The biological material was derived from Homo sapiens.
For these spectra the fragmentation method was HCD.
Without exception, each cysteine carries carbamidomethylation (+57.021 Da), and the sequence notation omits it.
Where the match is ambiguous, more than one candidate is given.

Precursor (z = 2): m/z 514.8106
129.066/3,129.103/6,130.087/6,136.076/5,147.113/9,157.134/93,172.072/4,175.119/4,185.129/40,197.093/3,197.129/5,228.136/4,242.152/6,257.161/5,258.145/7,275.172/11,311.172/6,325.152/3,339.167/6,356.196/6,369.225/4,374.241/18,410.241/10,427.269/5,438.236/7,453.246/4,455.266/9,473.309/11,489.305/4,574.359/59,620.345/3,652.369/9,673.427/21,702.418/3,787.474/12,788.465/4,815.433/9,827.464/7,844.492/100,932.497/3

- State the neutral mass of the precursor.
  1027.607 Da, from (m/z − 1.00728) × 2.

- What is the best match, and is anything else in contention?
  1. ALGNVTVVQK (99%)

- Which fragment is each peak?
  y8 at 844.492; a2 at 157.134; y5 at 574.359; b2 at 185.129; y6 at 673.427; y3 at 374.241; y7 at 787.474; y2 at 275.172; y4 at 473.309; y1 at 147.113; b5 at 455.266; y8-NH3 at 827.464; y2-NH3 at 258.145; b5-NH3 at 438.236; b4-NH3 at 339.167; y1-H2O at 129.103; b3 at 242.152; y1-NH3 at 130.087; b4 at 356.196; a5 at 427.269; y2-H2O at 257.161; internal GN at 172.072; internal VQ at 228.136

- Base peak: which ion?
  That peak, m/z 844.492, is y8: the last 8 residues (GNVTVVQK), charge 1+.

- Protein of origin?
  ATP-dependent (S)-NAD(P)H-hydrate dehydratase (NAXD, Q8IW45), residues 237 to 246.